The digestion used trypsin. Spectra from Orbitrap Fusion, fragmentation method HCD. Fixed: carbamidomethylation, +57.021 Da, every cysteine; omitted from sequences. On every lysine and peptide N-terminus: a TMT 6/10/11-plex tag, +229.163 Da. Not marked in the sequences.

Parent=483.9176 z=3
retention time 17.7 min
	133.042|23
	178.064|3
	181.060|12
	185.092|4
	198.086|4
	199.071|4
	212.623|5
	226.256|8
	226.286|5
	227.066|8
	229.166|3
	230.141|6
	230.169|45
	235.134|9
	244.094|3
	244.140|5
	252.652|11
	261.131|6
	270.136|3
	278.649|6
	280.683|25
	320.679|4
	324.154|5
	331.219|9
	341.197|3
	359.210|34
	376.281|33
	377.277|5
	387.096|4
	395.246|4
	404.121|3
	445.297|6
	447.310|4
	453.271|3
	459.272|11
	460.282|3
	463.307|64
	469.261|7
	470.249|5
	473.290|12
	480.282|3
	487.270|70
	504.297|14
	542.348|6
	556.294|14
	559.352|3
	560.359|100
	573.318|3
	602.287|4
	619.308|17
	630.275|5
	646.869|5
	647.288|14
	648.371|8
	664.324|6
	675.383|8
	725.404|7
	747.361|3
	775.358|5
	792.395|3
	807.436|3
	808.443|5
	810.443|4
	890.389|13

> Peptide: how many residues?
Length: 8 residues.

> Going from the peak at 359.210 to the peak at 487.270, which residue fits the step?
A gap of 128.060 fits glutamine (Q), residue mass 128.059.

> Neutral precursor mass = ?
It comes to 1448.731 Da, via (m/z − 1.00728) × 3.

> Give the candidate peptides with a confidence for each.
EQCQDPSK
Match confidence: secure

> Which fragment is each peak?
{"imm C(cam)": 133.042, "internal PS": 185.092, "cleaved tag": 230.169, "internal QD": 244.094, "y3++": 280.683, "a1": 331.219, "b1": 359.210, "internal CQD": 404.121, "y2-H2O": 445.297, "a2": 459.272, "y2": 463.307, "b2-H2O": 469.261, "b2": 487.270, "y3-H2O": 542.348, "y3": 560.359, "a3": 619.308, "b3-NH3": 630.275, "y4": 675.383, "a4": 747.361, "b4": 775.358, "b5": 890.389}

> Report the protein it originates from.
Nicastrin (NCSTN, Q92542), residues 584 to 591.

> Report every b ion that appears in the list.
b1, b2, b4 and b5.

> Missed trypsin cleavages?
No missed cleavages.